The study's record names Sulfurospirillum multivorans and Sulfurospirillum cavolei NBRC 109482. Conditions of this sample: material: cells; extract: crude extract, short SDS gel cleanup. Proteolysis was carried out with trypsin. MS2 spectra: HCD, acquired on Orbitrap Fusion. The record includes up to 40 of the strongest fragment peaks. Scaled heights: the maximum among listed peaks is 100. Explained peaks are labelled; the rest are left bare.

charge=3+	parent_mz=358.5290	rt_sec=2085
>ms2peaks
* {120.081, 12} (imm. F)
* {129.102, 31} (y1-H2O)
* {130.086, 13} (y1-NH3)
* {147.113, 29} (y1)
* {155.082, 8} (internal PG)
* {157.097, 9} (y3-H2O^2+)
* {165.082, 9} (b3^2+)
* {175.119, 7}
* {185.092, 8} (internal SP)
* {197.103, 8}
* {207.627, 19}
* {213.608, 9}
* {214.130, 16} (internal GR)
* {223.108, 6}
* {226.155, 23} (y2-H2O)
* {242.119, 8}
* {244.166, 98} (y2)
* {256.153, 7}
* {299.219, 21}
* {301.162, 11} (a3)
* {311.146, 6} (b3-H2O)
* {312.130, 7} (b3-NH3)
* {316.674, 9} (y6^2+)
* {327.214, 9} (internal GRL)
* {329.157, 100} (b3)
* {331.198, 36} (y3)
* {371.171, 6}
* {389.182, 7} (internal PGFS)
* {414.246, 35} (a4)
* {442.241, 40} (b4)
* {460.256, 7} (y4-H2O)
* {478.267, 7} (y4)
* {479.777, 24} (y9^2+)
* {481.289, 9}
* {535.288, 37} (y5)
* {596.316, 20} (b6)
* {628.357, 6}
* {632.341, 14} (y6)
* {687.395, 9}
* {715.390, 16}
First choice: N(+0.98)GRLPGFSPK (very strong, 99%)
Modified residues: deamidation on N1
Formula: C48H76N14O14
Theoretical neutral mass: 1072.5665 Da
Share of listed intensity explained: 83%
Cleavages seen: 8 of 9
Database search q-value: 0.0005
Protein match: RNA helicase (SMUL_2938, A0AA86APR5)
Organism: Sulfurospirillum multivorans
Order not fixed by the main ion series: G2-R3